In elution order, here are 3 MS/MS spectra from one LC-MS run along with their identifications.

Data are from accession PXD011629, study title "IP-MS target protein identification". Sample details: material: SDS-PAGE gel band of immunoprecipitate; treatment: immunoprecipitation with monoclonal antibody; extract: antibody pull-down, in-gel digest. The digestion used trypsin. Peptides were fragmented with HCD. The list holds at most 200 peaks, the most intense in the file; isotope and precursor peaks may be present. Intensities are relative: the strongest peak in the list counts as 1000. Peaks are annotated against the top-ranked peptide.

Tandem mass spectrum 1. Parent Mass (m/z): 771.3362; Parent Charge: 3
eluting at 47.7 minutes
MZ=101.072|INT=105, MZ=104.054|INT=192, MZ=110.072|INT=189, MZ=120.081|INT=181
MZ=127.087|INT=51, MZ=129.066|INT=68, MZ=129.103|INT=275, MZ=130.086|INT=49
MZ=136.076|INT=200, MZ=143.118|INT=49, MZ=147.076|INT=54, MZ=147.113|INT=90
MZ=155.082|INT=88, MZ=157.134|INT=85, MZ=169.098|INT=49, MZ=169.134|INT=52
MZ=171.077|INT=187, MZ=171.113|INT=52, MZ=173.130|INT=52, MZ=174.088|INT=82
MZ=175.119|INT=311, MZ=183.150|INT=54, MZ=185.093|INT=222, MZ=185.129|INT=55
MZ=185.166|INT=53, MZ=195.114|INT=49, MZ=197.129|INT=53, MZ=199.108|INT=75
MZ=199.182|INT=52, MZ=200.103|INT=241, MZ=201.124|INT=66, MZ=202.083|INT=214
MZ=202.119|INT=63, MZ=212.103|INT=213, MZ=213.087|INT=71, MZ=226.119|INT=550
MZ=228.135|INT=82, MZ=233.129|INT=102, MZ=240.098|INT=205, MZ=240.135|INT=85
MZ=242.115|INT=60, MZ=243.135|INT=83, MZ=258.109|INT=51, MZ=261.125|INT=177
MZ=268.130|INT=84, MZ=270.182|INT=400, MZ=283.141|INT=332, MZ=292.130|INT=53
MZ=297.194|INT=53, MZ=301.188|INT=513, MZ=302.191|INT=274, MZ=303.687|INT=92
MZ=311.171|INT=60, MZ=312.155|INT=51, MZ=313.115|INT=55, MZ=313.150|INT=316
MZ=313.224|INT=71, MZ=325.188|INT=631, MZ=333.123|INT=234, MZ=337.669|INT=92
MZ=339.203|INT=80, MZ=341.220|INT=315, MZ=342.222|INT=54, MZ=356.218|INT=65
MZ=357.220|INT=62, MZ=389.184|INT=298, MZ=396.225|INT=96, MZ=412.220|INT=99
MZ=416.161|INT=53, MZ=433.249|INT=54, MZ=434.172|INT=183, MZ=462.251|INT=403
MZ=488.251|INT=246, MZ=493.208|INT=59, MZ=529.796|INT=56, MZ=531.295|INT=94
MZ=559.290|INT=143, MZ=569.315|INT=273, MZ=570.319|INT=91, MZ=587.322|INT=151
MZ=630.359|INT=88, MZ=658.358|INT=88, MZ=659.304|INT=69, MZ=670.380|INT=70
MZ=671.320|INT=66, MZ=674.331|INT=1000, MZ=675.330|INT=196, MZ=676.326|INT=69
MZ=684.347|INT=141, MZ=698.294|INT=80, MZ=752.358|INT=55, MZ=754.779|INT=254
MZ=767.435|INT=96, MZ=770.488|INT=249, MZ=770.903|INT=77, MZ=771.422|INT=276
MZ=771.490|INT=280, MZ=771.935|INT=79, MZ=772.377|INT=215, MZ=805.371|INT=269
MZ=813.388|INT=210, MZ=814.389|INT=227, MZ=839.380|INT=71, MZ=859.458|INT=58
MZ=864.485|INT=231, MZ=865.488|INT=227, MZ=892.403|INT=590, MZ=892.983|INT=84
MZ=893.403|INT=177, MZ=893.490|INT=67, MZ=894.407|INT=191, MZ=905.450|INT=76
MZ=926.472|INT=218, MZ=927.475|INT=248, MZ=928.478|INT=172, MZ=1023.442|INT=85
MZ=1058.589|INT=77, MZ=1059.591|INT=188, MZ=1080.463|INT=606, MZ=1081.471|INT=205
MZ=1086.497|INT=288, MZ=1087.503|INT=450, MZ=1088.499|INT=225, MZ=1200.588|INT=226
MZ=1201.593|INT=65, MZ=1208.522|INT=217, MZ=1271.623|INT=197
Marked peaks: 101.07 (Imm-Q) | 104.05 (Imm-M) | 136.08 (Imm-Y) | 174.09 (a2) | 175.12 (y1) | 202.08 (b2) | 283.14 (internal-PNA) | 312.16 (internal-PDV) | 313.15 (internal-TPN) | 333.12 (b3) | 337.67 (y6²⁺) | 389.18 (internal-PYQ) | 416.16 (b4-H2O) | 434.17 (b4) | 462.25 (y4) | 671.32 (internal-PNAPYQ) | 674.33 (y6) | 675.33 (y6 iso1) | 698.29 (b7-H2O) | 805.37 (y7) | 892.40 (y8) | 893.40 (y8 iso1) | 894.41 (y8 iso2) | 1023.44 (y9) | 1080.46 (y10) | 1081.47 (y10 iso1) | 1208.52 (y11)
Possible sequences:
1. NSMTPNAPYQQGMSMPDVMGR	0.99
Chemical formula: C94H150N28O32S4
Monoisotopic mass: 2310.9854 Da
Mass error: +0.6 ppm

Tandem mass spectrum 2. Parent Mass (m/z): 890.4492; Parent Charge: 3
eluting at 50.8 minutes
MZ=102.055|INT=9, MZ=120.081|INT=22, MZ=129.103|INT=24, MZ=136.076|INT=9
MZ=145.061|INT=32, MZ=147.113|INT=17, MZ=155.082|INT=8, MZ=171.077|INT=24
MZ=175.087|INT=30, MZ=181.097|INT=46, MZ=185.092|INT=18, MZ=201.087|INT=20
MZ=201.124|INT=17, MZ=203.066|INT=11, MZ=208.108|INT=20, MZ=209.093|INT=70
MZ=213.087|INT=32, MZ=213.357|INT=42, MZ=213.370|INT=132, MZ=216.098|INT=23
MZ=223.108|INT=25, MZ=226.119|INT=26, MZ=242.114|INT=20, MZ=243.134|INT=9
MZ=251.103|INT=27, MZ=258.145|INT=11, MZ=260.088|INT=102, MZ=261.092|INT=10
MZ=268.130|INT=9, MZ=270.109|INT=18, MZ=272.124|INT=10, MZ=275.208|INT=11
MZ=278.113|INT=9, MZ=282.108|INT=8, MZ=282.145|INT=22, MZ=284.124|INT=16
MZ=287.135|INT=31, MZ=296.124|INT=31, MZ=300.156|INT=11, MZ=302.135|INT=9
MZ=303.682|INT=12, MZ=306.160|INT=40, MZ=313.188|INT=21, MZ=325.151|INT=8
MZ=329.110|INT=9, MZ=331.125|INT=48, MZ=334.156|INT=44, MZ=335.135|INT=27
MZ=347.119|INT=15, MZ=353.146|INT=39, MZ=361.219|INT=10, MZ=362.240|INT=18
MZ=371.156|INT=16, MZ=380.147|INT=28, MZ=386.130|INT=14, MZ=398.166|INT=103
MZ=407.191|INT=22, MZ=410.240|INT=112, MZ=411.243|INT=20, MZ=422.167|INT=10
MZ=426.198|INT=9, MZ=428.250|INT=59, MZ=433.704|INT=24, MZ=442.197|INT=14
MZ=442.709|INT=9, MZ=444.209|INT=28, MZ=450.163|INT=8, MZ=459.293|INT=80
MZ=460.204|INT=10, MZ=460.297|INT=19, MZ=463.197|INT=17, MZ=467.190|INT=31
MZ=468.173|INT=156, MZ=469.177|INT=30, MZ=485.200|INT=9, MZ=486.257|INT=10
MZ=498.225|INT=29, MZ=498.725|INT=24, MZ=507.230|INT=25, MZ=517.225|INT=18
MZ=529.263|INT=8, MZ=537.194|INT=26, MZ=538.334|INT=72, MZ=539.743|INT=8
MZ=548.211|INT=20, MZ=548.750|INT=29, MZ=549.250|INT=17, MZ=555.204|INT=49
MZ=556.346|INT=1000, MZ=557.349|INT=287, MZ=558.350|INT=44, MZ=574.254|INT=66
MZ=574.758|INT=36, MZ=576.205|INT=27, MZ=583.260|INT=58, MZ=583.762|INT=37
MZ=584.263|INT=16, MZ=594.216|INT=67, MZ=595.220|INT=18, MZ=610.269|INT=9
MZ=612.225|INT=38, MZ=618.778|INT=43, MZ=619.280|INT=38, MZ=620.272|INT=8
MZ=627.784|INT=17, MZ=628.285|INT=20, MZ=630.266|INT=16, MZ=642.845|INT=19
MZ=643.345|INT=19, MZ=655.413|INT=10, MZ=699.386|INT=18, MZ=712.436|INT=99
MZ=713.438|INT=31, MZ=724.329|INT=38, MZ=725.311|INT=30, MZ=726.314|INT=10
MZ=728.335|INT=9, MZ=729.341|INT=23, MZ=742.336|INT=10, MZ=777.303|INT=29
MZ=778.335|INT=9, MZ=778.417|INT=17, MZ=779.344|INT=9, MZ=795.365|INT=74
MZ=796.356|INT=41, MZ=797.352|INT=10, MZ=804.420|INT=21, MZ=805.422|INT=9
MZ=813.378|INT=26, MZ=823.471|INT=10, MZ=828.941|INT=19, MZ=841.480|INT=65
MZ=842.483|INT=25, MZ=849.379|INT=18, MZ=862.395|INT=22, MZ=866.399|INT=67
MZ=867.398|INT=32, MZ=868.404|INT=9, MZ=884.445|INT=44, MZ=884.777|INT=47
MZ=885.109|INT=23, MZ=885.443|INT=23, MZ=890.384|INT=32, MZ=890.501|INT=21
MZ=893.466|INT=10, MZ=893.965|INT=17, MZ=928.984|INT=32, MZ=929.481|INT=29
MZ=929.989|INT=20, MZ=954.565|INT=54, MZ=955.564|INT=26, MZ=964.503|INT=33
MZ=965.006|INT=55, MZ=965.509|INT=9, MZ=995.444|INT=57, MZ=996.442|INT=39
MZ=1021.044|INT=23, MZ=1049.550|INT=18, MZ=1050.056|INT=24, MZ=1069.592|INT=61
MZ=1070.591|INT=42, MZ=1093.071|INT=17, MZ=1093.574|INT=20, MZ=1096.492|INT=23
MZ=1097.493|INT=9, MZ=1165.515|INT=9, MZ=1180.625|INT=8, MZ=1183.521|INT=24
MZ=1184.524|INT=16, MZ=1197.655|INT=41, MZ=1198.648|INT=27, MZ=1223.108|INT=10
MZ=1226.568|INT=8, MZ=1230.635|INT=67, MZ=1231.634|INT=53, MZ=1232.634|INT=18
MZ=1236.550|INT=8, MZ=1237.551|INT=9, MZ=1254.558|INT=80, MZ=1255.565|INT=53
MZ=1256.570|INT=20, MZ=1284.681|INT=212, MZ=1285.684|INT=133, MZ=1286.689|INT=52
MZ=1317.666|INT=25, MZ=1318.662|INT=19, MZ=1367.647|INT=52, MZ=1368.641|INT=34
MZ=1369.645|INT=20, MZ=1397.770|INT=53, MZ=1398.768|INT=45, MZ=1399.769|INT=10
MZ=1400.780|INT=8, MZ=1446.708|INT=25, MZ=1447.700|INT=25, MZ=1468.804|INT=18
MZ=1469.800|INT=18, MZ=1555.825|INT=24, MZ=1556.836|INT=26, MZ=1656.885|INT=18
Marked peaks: 102.06 (Imm-E) | 129.10 (y1-H2O) | 145.06 (internal-SG) | 147.11 (y1) | 185.09 (internal-PS) | 201.09 (internal-AE) | 201.12 (internal-IS) | 203.07 (internal-DS) | 208.11 (b2-H2O) | 209.09 (b2-NH3) | 216.10 (internal-SQ) | 226.12 (b2) | 242.11 (internal-PSG) | 243.13 (internal-LE) | 258.15 (internal-SGL) | 260.09 (internal-SGD) | 261.09 (internal-SGD iso1) | 272.12 (internal-AAE) | 275.21 (y2) | 282.15 (internal-PPS) | 284.12 (internal-AET-H2O) | 296.12 (b3-NH3) | 300.16 (internal-LEG) | 302.14 (internal-AET) | 313.19 (internal-PSK) | 331.13 (internal-SQD) | 347.12 (internal-SGDS) | 353.15 (b4-NH3) | 362.24 (y3) | 410.24 (internal-PPSK) | 411.24 (internal-PPSK iso1) | 444.21 (internal-ISQD) | 459.29 (y4) | 460.30 (y4 iso1) | 467.19 (b5-H2O) | 468.17 (b5-NH3) | 469.18 (b5-NH3 iso1) | 485.20 (b5) | 538.33 (y5-H2O) | 555.20 (b6-NH3) | 556.35 (y5) | 557.35 (y5 iso1) | 558.35 (y5 iso2) | 612.23 (b7-NH3) | 642.85 (y12²⁺) | 643.35 (y12²⁺ iso1) | 655.41 (y6) | 699.39 (y13²⁺) | 712.44 (y7) | 713.44 (y7 iso1) | 724.33 (b8-H2O) | 725.31 (b8-NH3) | 726.31 (b8-NH3 iso1) | 742.34 (b8) | 778.42 (y15²⁺) | 795.37 (b9-H2O) | 796.36 (b9-NH3) | 813.38 (b9) | 823.47 (y8-H2O) | 828.94 (y16²⁺) | 841.48 (y8) | 842.48 (y8 iso1) | 866.40 (b10-H2O) | 867.40 (b10-H2O iso1) | 868.40 (b10-H2O iso2) | 884.45 (p-H2O³⁺) | 884.78 (p-H2O³⁺ iso1) | 885.11 (p-H2O³⁺ iso2) | 885.44 (p-H2O³⁺ iso3) | 893.47 (y17²⁺) | 893.97 (y17²⁺ iso1) | 928.98 (y18²⁺) | 929.48 (y18²⁺ iso1) | 929.99 (y18²⁺ iso2) | 954.57 (y9) | 955.56 (y9 iso1) | 964.50 (y19²⁺) | 965.01 (y19²⁺ iso1) | 965.51 (y19²⁺ iso2) | 995.44 (b11-H2O) | 996.44 (b11-H2O iso1) | 1021.04 (y20²⁺) | 1049.55 (y21²⁺) | 1050.06 (y21²⁺ iso1) | 1069.59 (y10) | 1070.59 (y10 iso1) | 1093.07 (y22²⁺) | 1093.57 (y22²⁺ iso1) | 1096.49 (b12-H2O) | 1097.49 (b12-H2O iso1) | 1180.63 (y11-NH3) | 1183.52 (b13-H2O) | 1184.52 (b13-H2O iso1) | 1197.66 (y11) | 1198.65 (y11 iso1) | 1254.56 (b14-H2O) | 1255.57 (b14-H2O iso1) | 1256.57 (b14-H2O iso2) | 1284.68 (y12) | 1285.68 (y12 iso1) | 1286.69 (y12 iso2) | 1367.65 (b15-H2O) | 1368.64 (b15-H2O iso1) | 1369.65 (b15-H2O iso2) | 1397.77 (y13) | 1398.77 (y13 iso1) | 1399.77 (y13 iso2) | 1400.78 (y13 iso3) | 1468.80 (y14) | 1469.80 (y14 iso1) | 1555.83 (y15) | 1556.84 (y15 iso1) | 1656.89 (y16)
Possible sequences:
1. QPSGDSGLAAETSAISQDLEGVPPSKK	0.99
Chemical formula: C112H185N31O44
Monoisotopic mass: 2668.3192 Da
Mass error: +2.5 ppm

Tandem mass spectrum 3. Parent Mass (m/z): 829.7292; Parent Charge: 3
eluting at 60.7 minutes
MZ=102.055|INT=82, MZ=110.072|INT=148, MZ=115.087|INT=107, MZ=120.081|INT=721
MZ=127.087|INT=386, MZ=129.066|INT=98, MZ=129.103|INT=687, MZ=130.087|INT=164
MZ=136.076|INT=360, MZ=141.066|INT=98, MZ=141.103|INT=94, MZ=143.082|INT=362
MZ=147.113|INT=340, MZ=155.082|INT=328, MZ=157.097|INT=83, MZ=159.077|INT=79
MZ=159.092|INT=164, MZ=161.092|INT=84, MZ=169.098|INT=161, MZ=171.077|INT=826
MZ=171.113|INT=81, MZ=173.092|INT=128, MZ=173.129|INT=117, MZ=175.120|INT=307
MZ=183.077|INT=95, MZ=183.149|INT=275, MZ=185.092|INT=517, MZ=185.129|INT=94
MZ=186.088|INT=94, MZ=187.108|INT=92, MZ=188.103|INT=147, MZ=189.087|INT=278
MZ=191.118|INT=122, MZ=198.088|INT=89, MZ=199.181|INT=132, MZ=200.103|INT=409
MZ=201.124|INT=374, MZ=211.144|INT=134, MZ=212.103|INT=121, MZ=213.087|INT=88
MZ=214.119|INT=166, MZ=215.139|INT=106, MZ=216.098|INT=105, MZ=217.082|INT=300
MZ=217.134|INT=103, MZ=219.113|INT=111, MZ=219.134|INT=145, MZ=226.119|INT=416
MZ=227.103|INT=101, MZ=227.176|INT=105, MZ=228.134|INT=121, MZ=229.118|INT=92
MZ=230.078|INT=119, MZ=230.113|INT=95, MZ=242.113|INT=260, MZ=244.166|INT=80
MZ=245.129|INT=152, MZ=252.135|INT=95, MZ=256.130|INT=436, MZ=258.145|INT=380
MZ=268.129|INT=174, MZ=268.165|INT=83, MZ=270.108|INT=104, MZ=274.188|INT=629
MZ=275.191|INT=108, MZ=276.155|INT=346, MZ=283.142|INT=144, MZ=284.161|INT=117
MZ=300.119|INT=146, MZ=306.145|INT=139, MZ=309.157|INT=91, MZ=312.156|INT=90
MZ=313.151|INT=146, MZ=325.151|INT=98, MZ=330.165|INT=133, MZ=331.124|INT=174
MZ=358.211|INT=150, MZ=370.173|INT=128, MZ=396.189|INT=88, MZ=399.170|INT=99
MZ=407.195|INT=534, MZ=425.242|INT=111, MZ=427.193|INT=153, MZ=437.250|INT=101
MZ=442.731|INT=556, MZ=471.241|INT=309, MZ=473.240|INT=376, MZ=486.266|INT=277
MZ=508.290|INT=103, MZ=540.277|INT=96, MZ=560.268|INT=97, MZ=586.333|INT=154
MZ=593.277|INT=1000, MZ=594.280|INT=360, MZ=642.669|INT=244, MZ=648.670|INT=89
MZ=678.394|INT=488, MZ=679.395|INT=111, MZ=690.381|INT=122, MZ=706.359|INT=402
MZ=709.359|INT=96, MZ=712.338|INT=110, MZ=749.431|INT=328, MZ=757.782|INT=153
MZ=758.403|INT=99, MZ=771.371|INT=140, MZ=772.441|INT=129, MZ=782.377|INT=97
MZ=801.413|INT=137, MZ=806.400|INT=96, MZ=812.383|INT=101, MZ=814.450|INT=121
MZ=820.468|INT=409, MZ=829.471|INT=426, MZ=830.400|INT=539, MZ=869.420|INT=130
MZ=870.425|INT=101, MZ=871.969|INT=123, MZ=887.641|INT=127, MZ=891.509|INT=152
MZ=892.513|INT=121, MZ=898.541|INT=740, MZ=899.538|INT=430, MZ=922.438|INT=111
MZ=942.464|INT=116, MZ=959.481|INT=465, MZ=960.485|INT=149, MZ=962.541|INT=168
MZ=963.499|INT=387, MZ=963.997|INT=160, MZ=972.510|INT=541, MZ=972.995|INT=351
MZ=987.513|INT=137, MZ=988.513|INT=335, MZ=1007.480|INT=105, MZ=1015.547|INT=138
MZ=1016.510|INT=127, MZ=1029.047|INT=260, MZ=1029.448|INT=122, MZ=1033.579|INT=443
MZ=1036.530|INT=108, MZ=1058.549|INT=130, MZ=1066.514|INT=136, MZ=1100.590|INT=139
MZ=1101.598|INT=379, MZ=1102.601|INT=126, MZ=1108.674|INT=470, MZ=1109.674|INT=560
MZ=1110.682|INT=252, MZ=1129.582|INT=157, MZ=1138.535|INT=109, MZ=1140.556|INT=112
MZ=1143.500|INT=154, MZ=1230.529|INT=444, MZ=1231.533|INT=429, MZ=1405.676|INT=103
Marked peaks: 102.06 (Imm-E) | 120.08 (Imm-F) | 129.10 (y1-H2O) | 130.09 (y1-NH3) | 136.08 (Imm-Y) | 147.11 (y1) | 159.09 (Imm-W) | 183.15 (a2) | 211.14 (b2) | 228.13 (internal-GVA) | 258.15 (y2-H2O) | 276.16 (y2) | 331.12 (internal-DSQ) | 358.21 (b3) | 407.20 (y3) | 473.24 (internal-PFLD) | 560.27 (internal-PFLDS) | 593.28 (y4) | 594.28 (y4 iso1) | 706.36 (y5) | 801.41 (b7) | 869.42 (y6) | 870.43 (y6 iso1) | 942.46 (b9-NH3) | 959.48 (b9) | 960.49 (b9 iso1) | 1029.45 (y7) | 1058.55 (b10) | 1101.60 (a11) | 1102.60 (a11 iso1) | 1129.58 (b11) | 1143.50 (y8) | 1230.53 (y9) | 1231.53 (y9 iso1)
Possible sequences:
1. LPFLDSQTGVAQSNC(cam)YIWMEK	0.99
Chemical formula: C111H167N27O34S2
Monoisotopic mass: 2486.1610 Da
Mass error: +1.9 ppm